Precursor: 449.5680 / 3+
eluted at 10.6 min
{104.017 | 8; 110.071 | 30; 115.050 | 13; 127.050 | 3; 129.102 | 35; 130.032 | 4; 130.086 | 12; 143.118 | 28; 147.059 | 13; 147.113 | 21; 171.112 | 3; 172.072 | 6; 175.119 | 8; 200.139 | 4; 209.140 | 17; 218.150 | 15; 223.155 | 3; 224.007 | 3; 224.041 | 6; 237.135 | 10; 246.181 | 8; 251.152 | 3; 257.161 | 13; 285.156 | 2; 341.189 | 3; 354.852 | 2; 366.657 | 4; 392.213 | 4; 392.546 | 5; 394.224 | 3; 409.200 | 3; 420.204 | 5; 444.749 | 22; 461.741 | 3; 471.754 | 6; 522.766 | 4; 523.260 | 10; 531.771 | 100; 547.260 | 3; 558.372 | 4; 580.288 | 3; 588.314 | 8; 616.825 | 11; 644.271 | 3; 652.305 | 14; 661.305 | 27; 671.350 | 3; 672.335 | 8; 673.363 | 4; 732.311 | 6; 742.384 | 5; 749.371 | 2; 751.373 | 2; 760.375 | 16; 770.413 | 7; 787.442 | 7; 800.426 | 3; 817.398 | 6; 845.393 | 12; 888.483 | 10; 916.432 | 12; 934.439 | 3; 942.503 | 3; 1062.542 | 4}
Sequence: GGGIC[+71.0371]TNDRAIAK
Estimated probability: 0.90
Competing matches: n/a
Modifications: propionamide on C5; Molecular formula: C54H95N19O19S; Mass error: +3.7 ppm; Matched intensity: 56%; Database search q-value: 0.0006; Protein match: Tryptophanase (Amuc_1995, B2UP35); Species: Akkermansia muciniphila; Precursor neutral mass: 1345.682 Da
Peaks accounted for:
{104.017 | 8 (?); 110.071 | 30 (?); 115.050 | 13 (b2); 127.050 | 3 (?); 129.102 | 35 (y1-H2O); 130.032 | 4 (?); 130.086 | 12 (y1-NH3); 143.118 | 28 (internal GI-CO); 147.059 | 13 (?); 147.113 | 21 (y1); 171.112 | 3 (internal GI); 172.072 | 6 (b3); 175.119 | 8 (?); 200.139 | 4 (y2-H2O); 209.140 | 17 (?); 218.150 | 15 (y2); 223.155 | 3 (?); 224.007 | 3 (?); 224.041 | 6 (?); 237.135 | 10 (?); 246.181 | 8 (?); 251.152 | 3 (?); 257.161 | 13 (a4); 285.156 | 2 (b4); 341.189 | 3 (?); 354.852 | 2 (?); 366.657 | 4 (?); 392.213 | 4 (?); 392.546 | 5 (y10+++); 394.224 | 3 (y7++); 409.200 | 3 (?); 420.204 | 5 (?); 444.749 | 22 (y8++); 461.741 | 3 (?); 471.754 | 6 (?); 522.766 | 4 (y9-H2O++); 523.260 | 10 (y9-NH3++); 531.771 | 100 (y9++); 547.260 | 3 (?); 558.372 | 4 (y5); 580.288 | 3 (?); 588.314 | 8 (y10++); 616.825 | 11 (y11++); 644.271 | 3 (?); 652.305 | 14 (?); 661.305 | 27 (?); 671.350 | 3 (?); 672.335 | 8 (?); 673.363 | 4 (?); 732.311 | 6 (?); 742.384 | 5 (?); 749.371 | 2 (?); 751.373 | 2 (?); 760.375 | 16 (?); 770.413 | 7 (y7-NH3); 787.442 | 7 (y7); 800.426 | 3 (?); 817.398 | 6 (?); 845.393 | 12 (?); 888.483 | 10 (y8); 916.432 | 12 (?); 934.439 | 3 (?); 942.503 | 3 (?); 1062.542 | 4 (y9)}

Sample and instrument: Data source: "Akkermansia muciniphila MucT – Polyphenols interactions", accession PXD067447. The sample was sourced from Akkermansia muciniphila ATCC BAA-835. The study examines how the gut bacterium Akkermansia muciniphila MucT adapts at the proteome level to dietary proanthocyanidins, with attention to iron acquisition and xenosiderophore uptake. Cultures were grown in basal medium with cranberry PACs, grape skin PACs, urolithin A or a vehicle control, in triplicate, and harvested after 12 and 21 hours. Digestion: trypsin. The peptide ions were fragmented by HCD; the mass spectrometer was Orbitrap Exploris 480.